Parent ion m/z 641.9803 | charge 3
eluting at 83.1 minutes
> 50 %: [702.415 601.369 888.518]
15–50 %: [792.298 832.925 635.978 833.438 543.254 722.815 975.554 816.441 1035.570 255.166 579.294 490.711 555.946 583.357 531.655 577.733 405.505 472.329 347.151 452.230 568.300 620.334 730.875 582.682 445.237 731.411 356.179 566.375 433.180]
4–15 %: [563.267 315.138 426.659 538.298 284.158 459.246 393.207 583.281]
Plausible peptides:
- RPSANC[Trioxidation]DPFSVTEALIR (unlikely)
Observed mass: 1922.919 Da
What each peak is: y4 = 472.33, y5-H2O = 583.36, y5 = 601.37, prec-H2O(3+) = 635.98, y6 = 702.42, b7 = 792.30, y8 = 888.52

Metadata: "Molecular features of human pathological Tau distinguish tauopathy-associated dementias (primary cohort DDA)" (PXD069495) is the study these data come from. The origin of the sample is Homo sapiens. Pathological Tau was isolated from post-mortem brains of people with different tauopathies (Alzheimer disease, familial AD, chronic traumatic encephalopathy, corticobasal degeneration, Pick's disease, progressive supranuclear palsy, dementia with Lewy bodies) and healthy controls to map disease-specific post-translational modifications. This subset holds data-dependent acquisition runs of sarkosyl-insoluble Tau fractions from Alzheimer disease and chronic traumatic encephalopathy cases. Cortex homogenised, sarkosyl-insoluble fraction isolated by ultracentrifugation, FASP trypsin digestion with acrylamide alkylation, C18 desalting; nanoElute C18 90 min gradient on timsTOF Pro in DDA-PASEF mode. Experimental condition: material: cerebral cortex; clinical group: Alzheimer disease; extract: sarkosyl-insoluble fraction. The sample was digested using trypsin. Data were collected on timsTOF Pro.